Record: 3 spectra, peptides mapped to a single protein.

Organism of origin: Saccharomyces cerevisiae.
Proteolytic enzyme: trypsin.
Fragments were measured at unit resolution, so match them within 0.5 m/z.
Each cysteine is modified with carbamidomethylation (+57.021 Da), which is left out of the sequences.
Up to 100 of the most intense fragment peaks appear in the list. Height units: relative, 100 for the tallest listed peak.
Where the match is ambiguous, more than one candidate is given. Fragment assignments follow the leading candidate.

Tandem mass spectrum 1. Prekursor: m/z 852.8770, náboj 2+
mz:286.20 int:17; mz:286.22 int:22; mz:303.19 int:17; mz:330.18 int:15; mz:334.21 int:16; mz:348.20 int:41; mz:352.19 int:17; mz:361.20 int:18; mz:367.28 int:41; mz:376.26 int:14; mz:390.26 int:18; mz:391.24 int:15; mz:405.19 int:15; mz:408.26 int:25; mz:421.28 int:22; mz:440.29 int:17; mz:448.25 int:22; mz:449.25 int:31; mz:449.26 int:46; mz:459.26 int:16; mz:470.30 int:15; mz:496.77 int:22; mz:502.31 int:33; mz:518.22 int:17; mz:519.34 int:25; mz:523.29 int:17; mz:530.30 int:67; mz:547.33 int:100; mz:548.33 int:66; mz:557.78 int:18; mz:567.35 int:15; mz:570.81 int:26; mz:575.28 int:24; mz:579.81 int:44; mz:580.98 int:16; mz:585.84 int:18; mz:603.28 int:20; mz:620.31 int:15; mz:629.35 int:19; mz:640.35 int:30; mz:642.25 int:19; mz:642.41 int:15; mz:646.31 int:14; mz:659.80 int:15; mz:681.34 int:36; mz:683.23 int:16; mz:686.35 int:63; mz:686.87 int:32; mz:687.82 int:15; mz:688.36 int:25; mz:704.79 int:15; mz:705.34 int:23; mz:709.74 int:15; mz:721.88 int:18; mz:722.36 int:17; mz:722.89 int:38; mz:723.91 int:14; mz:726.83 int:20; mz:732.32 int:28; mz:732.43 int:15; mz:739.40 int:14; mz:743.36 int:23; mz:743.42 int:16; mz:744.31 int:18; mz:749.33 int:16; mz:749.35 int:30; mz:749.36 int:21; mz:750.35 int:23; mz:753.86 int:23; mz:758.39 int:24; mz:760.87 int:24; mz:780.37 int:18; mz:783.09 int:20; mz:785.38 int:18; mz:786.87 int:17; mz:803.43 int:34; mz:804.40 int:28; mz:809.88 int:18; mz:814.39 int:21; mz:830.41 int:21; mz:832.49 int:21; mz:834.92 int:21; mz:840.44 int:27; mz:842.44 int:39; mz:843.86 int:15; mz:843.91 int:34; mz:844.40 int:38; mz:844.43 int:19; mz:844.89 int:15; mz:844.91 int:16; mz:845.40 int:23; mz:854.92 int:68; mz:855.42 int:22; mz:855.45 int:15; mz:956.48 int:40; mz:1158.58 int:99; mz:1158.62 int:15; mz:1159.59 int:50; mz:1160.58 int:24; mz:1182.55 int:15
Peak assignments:
y3 +NFK: 408.26
y4 +D: 523.29
y5 +Y: 686.35
y6 +V: 785.38
y7 +G: 842.44
y8 +N: 956.48
y13 2+: 760.87
b3 +PSY: 348.20
b4 +T: 449.26
b6 +GN: 620.31
b7 +E: 749.35
b11: 1182.55
y3-H2O: 390.26
b3-H2O: 330.18
b6-NH3: 603.28
b7-NH3: 732.32
a4: 421.28
prec-H2O 2+: 843.91
Proposed peptides:
- PSYTGNENGVYDNFK [0.99]

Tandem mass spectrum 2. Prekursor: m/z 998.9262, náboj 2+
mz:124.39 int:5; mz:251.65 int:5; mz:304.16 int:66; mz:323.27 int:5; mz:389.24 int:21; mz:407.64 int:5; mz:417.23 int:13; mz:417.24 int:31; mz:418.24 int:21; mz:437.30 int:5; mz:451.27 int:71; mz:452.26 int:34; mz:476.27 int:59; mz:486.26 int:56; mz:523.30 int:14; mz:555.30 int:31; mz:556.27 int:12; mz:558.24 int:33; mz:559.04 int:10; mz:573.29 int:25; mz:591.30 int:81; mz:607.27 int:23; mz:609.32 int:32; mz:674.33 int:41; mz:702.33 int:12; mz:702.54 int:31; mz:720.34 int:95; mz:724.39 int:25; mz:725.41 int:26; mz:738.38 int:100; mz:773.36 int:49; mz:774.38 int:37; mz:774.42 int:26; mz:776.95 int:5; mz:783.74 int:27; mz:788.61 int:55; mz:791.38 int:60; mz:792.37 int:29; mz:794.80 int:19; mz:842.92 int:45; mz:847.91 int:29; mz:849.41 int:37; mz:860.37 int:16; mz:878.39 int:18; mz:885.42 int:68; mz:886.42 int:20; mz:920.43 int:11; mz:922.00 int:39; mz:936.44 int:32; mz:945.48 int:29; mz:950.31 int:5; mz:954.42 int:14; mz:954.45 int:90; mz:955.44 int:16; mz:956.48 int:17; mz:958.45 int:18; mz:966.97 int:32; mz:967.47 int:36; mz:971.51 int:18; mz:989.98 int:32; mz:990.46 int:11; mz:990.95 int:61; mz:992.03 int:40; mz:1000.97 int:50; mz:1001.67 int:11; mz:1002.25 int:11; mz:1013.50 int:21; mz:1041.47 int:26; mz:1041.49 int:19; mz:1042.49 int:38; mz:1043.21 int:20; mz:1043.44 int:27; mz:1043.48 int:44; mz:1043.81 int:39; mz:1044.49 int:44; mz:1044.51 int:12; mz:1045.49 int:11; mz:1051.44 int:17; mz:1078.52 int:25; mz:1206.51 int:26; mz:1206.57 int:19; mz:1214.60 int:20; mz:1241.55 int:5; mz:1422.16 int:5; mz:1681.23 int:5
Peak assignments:
y3 +EFR: 451.27
y5 +GT: 609.32
y6 +E: 738.38
y7 +M[Oxidation]: 885.42
y8 +A: 956.48
y9 +S: 1043.48
y10 +Y: 1206.51
b3 +STD: 304.16
b4 +I: 417.24
b6 +SS: 591.30
b7 +E: 720.34
b8 +A: 791.38
b9 +Y: 954.45
b10 +S: 1041.47
b5-H2O: 486.26
b6-H2O: 573.29
b7-H2O: 702.33
b8-H2O: 773.36
b9-H2O: 936.44
b12-H2O: 1241.55
a4: 389.24
a5: 476.27
a10: 1013.50
prec-H2O 2+: 989.98
b8 isotope: 792.37
y7 isotope: 886.42
b9 isotope: 955.44
Proposed peptides:
- STDISSEAYSAM[Oxidation]EGTEFR [0.99]

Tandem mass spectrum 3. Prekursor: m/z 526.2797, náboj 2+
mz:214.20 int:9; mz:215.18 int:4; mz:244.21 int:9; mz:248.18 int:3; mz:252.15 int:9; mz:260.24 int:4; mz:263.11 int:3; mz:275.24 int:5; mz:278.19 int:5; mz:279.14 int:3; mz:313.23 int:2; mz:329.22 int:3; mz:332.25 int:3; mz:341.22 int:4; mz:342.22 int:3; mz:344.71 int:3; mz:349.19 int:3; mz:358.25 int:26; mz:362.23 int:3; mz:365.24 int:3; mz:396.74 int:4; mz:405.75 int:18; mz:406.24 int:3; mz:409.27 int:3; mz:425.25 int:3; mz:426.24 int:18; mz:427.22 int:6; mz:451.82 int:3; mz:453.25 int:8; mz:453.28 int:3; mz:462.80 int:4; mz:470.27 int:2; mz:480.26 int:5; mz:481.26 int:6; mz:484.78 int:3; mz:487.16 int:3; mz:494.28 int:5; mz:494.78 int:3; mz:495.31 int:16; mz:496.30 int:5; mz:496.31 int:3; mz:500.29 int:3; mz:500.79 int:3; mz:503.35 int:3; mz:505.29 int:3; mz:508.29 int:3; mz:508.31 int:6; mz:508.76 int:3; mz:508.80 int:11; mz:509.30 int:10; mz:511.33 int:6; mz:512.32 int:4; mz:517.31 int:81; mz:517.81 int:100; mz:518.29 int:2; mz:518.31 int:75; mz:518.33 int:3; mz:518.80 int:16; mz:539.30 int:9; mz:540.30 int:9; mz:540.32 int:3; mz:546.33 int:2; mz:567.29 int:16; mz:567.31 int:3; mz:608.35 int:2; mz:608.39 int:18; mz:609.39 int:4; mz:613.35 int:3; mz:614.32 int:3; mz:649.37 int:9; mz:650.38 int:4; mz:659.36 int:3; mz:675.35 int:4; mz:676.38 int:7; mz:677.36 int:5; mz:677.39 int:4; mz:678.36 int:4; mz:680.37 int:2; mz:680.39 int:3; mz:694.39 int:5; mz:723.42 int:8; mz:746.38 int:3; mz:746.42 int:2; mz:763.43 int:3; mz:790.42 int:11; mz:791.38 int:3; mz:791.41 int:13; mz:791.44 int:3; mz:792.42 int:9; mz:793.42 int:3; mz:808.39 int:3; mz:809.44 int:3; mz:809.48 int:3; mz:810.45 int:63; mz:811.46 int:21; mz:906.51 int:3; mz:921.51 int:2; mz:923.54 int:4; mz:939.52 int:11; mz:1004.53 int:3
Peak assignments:
y2 +PK: 244.21
y3 +N: 358.25
y4 +H: 495.31
y5 +L: 608.39
y6 +D: 723.42
y7 +S: 810.45
y7 2+: 405.75
y8 +L: 923.54
b3 +QLS: 329.22
b6 +DLH: 694.39
b7 +N: 808.39
y3-NH3: 341.22
y8-NH3: 906.51
b4-H2O: 426.24
b5-H2O: 539.30
b5-NH3: 540.30
b6-H2O: 676.38
b7-H2O: 790.42
b7-NH3: 791.41
a2: 214.20
prec-H2O 2+: 517.31
y4 isotope: 496.30
y5 isotope: 609.39
y7 isotope: 811.46
Proposed peptides:
- QLSDLHNPK [0.99]

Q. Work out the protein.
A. Calcium-transporting ATPase 2 (PMC1, P38929).

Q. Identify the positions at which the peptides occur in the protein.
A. PSYTGNENGVYDNFK (19-33), QLSDLHNPK (38-46), STDISSEAYSAMEGTEFR (780-797).

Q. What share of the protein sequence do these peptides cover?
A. The covered part amounts to 42 of 1173 residues (4%).